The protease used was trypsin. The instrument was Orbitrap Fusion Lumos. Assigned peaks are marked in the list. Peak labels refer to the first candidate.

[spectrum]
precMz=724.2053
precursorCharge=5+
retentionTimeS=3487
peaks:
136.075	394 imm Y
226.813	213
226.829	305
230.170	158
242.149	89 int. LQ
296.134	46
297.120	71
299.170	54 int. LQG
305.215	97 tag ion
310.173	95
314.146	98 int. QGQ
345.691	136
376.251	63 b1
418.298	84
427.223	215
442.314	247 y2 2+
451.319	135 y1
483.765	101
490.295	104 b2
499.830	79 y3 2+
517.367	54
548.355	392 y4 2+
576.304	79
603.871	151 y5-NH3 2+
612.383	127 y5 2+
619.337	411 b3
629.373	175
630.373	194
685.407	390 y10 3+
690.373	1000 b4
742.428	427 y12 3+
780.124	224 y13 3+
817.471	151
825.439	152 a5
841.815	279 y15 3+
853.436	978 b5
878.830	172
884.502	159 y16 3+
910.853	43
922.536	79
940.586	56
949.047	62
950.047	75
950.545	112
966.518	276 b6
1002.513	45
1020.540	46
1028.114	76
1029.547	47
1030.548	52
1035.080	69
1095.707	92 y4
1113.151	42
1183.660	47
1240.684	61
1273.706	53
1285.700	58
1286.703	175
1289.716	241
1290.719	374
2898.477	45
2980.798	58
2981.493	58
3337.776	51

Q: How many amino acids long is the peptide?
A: 22 residues in total.

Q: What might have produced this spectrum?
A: [+304.2071]-ANEAYLQGQLGNPK[+304.2071]GEDQPN[+0.9840]K[+304.2071]K[+304.2071]
Assignment confidence: 98%
Close rivals: none in contention

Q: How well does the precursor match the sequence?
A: Theory gives m/z 724.2073; the error is then -2.8 ppm.

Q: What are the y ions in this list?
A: y1, y2, y3, y4, y5, y10, y12, y13, y15 and y16.

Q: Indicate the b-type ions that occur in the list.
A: b1, b2, b3, b4, b5 and b6.